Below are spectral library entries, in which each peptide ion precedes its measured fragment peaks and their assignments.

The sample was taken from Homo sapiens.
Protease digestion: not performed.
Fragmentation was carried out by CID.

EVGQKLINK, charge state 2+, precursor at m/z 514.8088
136.219	1
140.385	1
143.596	1
148.546	1
157.850	1
160.376	1
197.512	1
201.121	1 <a2+>
216.721	1
230.782	2
261.153	4 <y2+>
282.164	1
329.641	2
340.446	1
374.238	3 <y3+>
400.753	8 <y7++>
433.119	1
436.840	5
450.287	10 <y8++>
487.320	2 <y4+>
496.837	1
497.288	4
505.177	2
505.804	100 <p-H2O++>
534.106	2
540.347	2
615.419	4 <y5+>
626.656	2
634.745	2
637.359	3 <b6-H2O+>
638.353	1 <b6-NH3+>
680.884	2
688.272	2
750.449	3 <b7-H2O+>
768.453	3 <b7+>
800.502	6 <y7+>
820.090	1
852.588	1
998.613	1
Match probability: 99%

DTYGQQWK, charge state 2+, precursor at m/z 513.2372
189.081	9
217.078	11 <b2+>
233.145	8
304.665	6
327.661	18
333.192	17 <y2+>
334.138	8
339.175	11
343.200	5
362.135	29 <b3-H2O+>
363.132	6
388.713	15
397.714	7
405.201	84 <y6++>
428.251	14
434.820	8
437.163	9 <b4+>
439.236	31
448.241	24
453.841	6
461.248	12 <y3+>
473.209	7
473.702	6
481.225	5
486.714	7
487.208	9
495.719	7
495.828	11
503.753	9
504.231	100 <p-H2O++>
504.783	6
589.305	8 <y4+>
608.319	11
646.331	81 <y5+>
675.270	5 <b6-H2O+>
693.280	8 <b6+>
786.400	7
794.437	19
809.396	81 <y6+>
879.350	9 <b7+>
Match probability: 99%

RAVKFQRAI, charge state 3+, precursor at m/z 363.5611
120.081	4 <imm(F)>
129.103	6
176.107	4
183.032	3
194.118	3
221.129	2
261.163	7
263.177	5
279.021	3
279.170	4
281.186	9
284.902	6
285.901	2
287.695	7
292.688	10 <b5-H2O++>
293.182	3 <b5-NH3++>
299.220	7 <a3+>
301.692	10 <b5++>
302.522	3
310.530	4
316.187	2
317.688	13 <y5++>
320.192	5
325.867	100
327.058	2
327.215	11 <b3+>
343.880	4
344.243	2
345.070	9
346.213	27
348.226	6
357.226	4
357.887	10 <p-NH3+++>
359.241	5 <y3+>
386.199	4
455.309	17 <b4+>
487.298	17 <y4+>
488.298	18
515.313	4
634.368	9 <y5+>
Match probability: 99%